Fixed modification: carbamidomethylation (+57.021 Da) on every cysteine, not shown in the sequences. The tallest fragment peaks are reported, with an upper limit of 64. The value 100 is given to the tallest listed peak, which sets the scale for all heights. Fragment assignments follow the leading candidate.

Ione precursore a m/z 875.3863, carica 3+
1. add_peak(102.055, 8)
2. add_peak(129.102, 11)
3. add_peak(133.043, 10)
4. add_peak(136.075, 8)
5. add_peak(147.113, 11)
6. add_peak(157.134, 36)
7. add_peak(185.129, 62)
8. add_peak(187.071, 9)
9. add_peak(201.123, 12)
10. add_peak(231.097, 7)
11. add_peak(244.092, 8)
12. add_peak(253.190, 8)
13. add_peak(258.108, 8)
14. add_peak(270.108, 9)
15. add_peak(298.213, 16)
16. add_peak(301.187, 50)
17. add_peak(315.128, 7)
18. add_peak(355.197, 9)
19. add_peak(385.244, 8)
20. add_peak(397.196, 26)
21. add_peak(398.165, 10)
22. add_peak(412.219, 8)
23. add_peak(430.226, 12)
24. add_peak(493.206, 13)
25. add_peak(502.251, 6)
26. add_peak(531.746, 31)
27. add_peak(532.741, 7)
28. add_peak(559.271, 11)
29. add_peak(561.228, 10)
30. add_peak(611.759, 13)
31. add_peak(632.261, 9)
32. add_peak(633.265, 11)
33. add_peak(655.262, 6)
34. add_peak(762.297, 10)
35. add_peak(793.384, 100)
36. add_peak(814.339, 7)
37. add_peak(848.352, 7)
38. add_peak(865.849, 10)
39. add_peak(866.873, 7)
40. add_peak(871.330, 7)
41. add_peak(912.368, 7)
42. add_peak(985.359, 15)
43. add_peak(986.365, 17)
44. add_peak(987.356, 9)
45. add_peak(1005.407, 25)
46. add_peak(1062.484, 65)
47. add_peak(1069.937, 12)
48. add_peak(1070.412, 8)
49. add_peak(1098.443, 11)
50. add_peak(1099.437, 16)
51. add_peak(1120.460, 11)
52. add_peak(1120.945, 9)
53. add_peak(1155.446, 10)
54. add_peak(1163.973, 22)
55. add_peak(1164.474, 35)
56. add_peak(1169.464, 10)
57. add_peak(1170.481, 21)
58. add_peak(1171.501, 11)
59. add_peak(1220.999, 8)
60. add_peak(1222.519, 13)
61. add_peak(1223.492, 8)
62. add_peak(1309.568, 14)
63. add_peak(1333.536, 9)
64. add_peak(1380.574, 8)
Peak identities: y1 +K (147.113), y3 +PG (301.187), y4 +E (430.226), y5 +E (559.271), y7 +PH (793.384), y7 2+ (397.196), y10 +PGD (1062.484), y10 2+ (531.746), y11 +C (1222.519), y11 2+ (611.759), y12 +S (1309.568), y13 +A (1380.574), y16 2+ +DEA (848.352), y17 2+ +Q (912.368), y19 2+ +GE (1005.407), y20 2+ +E (1069.937), y21 2+ +T (1120.460), y22 2+ +S (1163.973), b2 +LA (185.129), b3 +I (298.213), b4 +S (385.244), y1-H2O (129.102), y4-H2O (412.219), y22-NH3 2+ (1155.446), a2 (157.134), int EG (187.071), int IS (201.123), int TE (231.097), int QD (244.092), int PGD (270.108), int PHEE (493.206), int PGDPHE (633.265), imm E (102.055), imm C(cam) (133.043), y22 2+ isotope (1164.474)
Potential peptides:
- LAISTEGEQDEAASCPGDPHEEPGK (very strong, 99%)
Chemical formula: C107H166N30O45S
Calculated mass: 2623.1344 Da
Share of listed intensity explained: 71%
Taxon: Homo sapiens
Neutral mass: 2623.137 Da
Probably mixed in: AGEGTYALDSESCMEK (2+, m/z 874.36): b3 (258.108), b4 (315.128), y8 (985.359), y9 (1098.443)

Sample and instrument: The biological source of the sample is Homo sapiens. Sample conditions: material: colorectal tissue, microdissected cells (FFPE); clinical group: adenoma. Enzyme: trypsin. MS/MS fragmentation: HCD.